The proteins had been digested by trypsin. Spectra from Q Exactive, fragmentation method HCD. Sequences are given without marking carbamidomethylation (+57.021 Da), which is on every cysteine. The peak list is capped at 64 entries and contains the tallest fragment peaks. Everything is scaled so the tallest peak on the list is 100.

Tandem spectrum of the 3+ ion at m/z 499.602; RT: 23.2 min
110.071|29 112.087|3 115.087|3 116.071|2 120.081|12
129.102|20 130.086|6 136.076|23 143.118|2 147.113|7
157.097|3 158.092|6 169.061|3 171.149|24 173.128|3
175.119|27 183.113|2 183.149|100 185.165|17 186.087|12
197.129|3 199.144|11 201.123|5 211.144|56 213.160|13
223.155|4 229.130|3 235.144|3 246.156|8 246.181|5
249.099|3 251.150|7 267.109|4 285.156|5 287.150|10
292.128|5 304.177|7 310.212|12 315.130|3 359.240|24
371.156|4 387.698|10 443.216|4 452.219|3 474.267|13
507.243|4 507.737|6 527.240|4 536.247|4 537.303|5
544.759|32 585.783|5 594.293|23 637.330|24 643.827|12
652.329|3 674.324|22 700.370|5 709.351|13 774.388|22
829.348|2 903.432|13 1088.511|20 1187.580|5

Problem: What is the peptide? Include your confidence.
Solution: PLVVGQEHYDIAR
Match probability: 0.99

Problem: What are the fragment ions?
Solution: 183.15 a2, 211.14 b2, 544.76 y9++, 110.07 imm H, 175.12 y1, 359.24 y3, 637.33 y5, 171.15 VV-CO internal, 136.08 imm Y, 594.29 y10++, 774.39 y6, 129.10 VG-CO internal, 1088.51 y9, 185.17 LV-CO internal, 474.27 y4, 903.43 y7, 213.16 LV internal, 643.83 y11++, 310.21 b3, 186.09 GQ internal, 199.14 VV internal, 387.70 y6++, 246.16 y2, 507.74 y8-NH3++, 158.09 y1-NH3, 1187.58 y10, 585.78 y10-NH3++, 285.16 VGQ internal, 700.37 y12++, 536.25 y9-NH3++, 507.24 y8-H2O++, 267.11 EH internal, 443.22 y7-H2O++, 229.13 y2-NH3, 249.10 EH-H2O internal, 315.13 GQE internal, 452.22 y7++, 112.09 imm R-NH3, 157.10 VG internal

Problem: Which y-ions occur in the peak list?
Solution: y1, y2, y3, y4, y5, y6, y7, y9, y10, y11 and y12.

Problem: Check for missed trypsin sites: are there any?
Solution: Missed sites: 0.

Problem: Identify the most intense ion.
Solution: For m/z 183.149, the assignment is a2: the first 2 residues (PL), charge 1+, minus CO.

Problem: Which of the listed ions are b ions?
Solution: b2 and b3.